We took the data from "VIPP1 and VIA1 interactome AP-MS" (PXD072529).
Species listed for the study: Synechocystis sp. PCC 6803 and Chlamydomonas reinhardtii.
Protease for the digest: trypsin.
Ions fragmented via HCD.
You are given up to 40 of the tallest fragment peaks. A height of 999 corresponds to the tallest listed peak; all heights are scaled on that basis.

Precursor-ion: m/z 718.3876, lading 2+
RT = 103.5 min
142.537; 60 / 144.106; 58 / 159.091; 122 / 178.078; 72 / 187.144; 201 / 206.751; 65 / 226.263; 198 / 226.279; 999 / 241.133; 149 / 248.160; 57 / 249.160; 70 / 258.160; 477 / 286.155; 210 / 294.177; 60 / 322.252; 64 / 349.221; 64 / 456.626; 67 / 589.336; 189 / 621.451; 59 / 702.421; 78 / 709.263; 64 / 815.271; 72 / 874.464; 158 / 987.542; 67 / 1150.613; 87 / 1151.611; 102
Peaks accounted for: 248.16 y2, 589.34 y5, 702.42 y6, 874.46 y8, 987.54 y9, 1150.61 y10, 286.16 b2, 258.16 a2, 159.09 immonium W, 1151.61 y10 13C
Best hit: WVYIGDIPLMTK
Conf.: high
Precursor error: +1.8 ppm; Cleavages seen: 6 of 11; From protein: DNA-directed RNA polymerase subunit beta N-terminal section (rpoB1, Q8HTL6); Position in protein: 210-221; Measured neutral mass: 1434.761 Da; Stretches of unproven order: W1-V2, G5-D6, P8-M10, T11-K12